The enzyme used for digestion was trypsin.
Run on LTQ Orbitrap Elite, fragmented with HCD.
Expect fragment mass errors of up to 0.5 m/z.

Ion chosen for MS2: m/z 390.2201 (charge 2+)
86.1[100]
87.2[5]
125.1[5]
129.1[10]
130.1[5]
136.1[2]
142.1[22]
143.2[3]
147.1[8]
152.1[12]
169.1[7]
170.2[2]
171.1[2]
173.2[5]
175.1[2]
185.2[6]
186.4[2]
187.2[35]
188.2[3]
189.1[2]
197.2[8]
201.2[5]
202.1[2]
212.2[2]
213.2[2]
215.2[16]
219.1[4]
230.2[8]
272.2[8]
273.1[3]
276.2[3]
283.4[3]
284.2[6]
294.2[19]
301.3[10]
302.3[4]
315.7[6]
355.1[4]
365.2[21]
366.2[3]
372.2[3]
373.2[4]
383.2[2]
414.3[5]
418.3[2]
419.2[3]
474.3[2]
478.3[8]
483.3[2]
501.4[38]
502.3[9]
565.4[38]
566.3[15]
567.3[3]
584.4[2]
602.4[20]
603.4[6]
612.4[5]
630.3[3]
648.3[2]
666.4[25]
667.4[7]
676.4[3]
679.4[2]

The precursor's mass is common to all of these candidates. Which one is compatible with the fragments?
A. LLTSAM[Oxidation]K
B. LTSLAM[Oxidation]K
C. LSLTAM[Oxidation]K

LTSLAM[Oxidation]K, listed as B.

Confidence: confident
What each peak is: 129.1 = y1-H2O; 147.1 = y1; 187.2 = a2; 197.2 = b2-H2O; 215.2 = b2; 284.2 = b3-H2O; 294.2 = y2; 365.2 = y3; 366.2 = y3 iso1; 478.3 = y4; 565.4 = y5; 566.3 = y5 iso1; 648.3 = y6-H2O; 666.4 = y6; 667.4 = y6 iso1